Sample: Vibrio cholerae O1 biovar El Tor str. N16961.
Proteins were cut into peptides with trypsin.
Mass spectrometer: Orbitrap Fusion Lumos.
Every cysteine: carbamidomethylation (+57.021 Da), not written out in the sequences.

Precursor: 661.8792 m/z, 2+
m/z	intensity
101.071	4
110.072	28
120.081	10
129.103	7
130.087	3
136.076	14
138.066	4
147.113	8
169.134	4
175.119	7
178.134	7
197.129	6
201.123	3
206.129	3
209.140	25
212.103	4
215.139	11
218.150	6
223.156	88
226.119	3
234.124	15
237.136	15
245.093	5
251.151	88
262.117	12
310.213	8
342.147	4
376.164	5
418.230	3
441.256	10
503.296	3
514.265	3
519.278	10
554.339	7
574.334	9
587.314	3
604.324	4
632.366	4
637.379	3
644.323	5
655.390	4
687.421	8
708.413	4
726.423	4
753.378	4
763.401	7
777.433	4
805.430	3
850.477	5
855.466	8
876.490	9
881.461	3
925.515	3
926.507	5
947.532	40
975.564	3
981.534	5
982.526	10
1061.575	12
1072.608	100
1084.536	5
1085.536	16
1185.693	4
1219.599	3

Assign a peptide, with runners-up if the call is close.
  HLPVLMITAEAK (confidence 0.99)

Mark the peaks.
mz,ion
110.072,imm. H
129.103,y1-18
130.087,y1-17
147.113,y1
169.134,int PV-28
197.129,int PV
201.123,y2-17
215.139,int IT
218.150,y2
223.156,a2
251.151,b2
310.213,int LPV
418.230,y4
441.256,int PVLM
519.278,y5
554.339,int PVLMI
632.366,y6
655.390,int PVLMIT
763.401,y7
876.490,y8
975.564,y9
1072.608,y10
1185.693,y11

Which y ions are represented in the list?
y1, y2, y4, y5, y6, y7, y8, y9, y10 and y11.

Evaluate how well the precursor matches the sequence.
The m/z should be 661.8787 in theory, so the error is +0.8 ppm.